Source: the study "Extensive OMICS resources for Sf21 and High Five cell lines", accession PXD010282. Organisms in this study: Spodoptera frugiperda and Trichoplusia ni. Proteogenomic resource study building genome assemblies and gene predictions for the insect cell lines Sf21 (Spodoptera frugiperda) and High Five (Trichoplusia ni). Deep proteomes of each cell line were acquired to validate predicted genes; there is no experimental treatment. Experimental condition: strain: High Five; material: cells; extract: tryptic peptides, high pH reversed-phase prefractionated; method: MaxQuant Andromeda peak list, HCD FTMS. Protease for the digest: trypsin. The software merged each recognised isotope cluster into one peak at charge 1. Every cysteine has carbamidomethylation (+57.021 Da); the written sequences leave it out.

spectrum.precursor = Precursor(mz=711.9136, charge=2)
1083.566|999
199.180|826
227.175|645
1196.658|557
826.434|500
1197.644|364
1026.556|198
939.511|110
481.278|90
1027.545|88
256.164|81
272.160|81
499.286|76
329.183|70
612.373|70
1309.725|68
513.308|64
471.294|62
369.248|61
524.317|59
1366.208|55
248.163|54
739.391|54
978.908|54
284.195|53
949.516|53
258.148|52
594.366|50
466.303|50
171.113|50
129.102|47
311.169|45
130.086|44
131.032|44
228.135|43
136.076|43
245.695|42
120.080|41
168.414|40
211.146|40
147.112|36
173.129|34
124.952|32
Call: ILLGSISNTYLTK
Match probability: 0.99
Other possibilities: -
Modifications: none | Theoretical neutral mass: 1421.8130 Da | Precursor error: -0.2 ppm | Intensity explained: 72% | Protein match: Uncharacterized protein LOC113494451 isoform X1 (LOC113494451, A0A7E5VJY2) | Location: 52-64 | Residues the ladder does not order: N8-T9, Y10-L11
Assignments:
1083.566|999 (y10)
199.180|826 (a2)
227.175|645 (b2)
1196.658|557 (y11)
826.434|500 (y7)
1197.644|364 (unassigned)
1026.556|198 (y9)
939.511|110 (y8)
481.278|90 (unassigned)
1027.545|88 (unassigned)
256.164|81 (unassigned)
272.160|81 (unassigned)
499.286|76 (unassigned)
329.183|70 (unassigned)
612.373|70 (unassigned)
1309.725|68 (y12)
513.308|64 (unassigned)
471.294|62 (unassigned)
369.248|61 (unassigned)
524.317|59 (y4)
1366.208|55 (unassigned)
248.163|54 (y2)
739.391|54 (y6)
978.908|54 (unassigned)
284.195|53 (int LLG)
949.516|53 (unassigned)
258.148|52 (unassigned)
594.366|50 (unassigned)
466.303|50 (b5-18)
171.113|50 (int LG)
129.102|47 (y1-18)
311.169|45 (unassigned)
130.086|44 (y1-17)
131.032|44 (unassigned)
228.135|43 (unassigned)
136.076|43 (immonium Y)
245.695|42 (unassigned)
120.080|41 (unassigned)
168.414|40 (unassigned)
211.146|40 (unassigned)
147.112|36 (y1)
173.129|34 (unassigned)
124.952|32 (unassigned)